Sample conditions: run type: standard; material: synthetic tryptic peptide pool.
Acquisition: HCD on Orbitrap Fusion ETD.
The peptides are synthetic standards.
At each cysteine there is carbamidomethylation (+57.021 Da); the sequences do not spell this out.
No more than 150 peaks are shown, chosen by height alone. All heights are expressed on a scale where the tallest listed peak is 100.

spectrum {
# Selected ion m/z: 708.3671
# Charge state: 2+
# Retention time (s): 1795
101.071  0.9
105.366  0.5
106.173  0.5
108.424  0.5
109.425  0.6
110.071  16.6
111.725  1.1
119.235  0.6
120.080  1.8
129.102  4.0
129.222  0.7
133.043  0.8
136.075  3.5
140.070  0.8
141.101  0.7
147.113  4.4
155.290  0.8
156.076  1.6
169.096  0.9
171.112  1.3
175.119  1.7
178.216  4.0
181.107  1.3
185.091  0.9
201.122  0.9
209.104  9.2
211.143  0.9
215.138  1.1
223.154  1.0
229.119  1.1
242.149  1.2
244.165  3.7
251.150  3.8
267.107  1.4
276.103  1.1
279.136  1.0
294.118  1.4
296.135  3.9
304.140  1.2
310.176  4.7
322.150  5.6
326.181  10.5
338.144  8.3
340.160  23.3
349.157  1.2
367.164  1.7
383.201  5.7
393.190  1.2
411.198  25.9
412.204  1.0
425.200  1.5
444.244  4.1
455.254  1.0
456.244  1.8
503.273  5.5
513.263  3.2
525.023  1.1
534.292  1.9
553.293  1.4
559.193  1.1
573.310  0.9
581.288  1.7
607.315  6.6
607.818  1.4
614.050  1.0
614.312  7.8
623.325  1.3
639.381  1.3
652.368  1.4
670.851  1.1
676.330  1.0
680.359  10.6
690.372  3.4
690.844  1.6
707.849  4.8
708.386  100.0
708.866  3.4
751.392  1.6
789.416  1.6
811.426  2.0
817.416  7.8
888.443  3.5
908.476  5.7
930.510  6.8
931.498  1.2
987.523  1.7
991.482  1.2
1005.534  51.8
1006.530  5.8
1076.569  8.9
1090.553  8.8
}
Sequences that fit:
  TTHAPPGDTLVHLG (99%)
Molecular formula: C62H98N18O20 | Calculated monoisotopic mass: 1414.7205 Da | Intensity explained: 49% | Cleavages seen: 10 of 13 | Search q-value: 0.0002 | Measured neutral mass: 1414.720 Da | Termini: one end was not made by the enzyme
Assignments: [(110.071, "imm. H"), (141.101, "internal AP-CO"), (169.096, "internal AP"), (171.112, "y_2-H2O"), (181.107, "internal HA-CO"), (185.091, "b_2-H2O"), (209.104, "internal HA"), (215.138, "internal TL"), (223.154, "internal HL-CO"), (251.150, "internal HL"), (322.150, "b_3-H2O"), (326.181, "y_3"), (340.160, "b_3"), (367.164, "internal PPGD"), (383.201, "a_4"), (393.190, "b_4-H2O"), (411.198, "b_4"), (412.204, "b_4 13C"), (503.273, "y_10²⁺"), (581.288, "internal PPGDTL"), (607.315, "y_12²⁺"), (607.818, "y_12²⁺ 13C"), (614.312, "b_12²⁺"), (639.381, "y_6"), (670.851, "b_13²⁺"), (811.426, "y_8"), (908.476, "y_9"), (987.523, "y_10-H2O"), (991.482, "b_10"), (1005.534, "y_10"), (1006.530, "y_10 13C"), (1076.569, "y_11"), (1090.553, "b_11")]